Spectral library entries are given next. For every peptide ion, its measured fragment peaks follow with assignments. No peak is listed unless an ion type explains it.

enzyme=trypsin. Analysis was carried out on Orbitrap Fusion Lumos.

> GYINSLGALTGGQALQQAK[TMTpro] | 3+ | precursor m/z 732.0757
mz=136.075 int=117 = Y immonium
mz=193.097 int=100 = a2
mz=221.092 int=93 = b2
mz=242.150 int=88 = internal LGA
mz=243.108 int=82 = internal GGQ
mz=257.124 int=71 = internal GQA
mz=305.214 int=225 = whole tag
mz=314.146 int=68 = internal GGQA
mz=315.165 int=69 = internal INS
mz=334.176 int=82 = b3
mz=451.320 int=904 = y1
mz=522.357 int=999 = y2
mz=535.251 int=69 = b5
mz=632.404 int=79 = y3-H2O
mz=633.389 int=258 = y3-NH3
mz=650.415 int=626 = y3
mz=759.367 int=62 = b8-NH3
mz=760.462 int=62 = y4-H2O
mz=761.447 int=340 = y4-NH3
mz=778.473 int=404 = y4
mz=891.560 int=152 = y5
mz=945.566 int=30 = y6-NH3
mz=962.592 int=83 = y6
mz=1204.694 int=42 = y9
mz=1232.625 int=42 = b13
Estimated confidence: 99%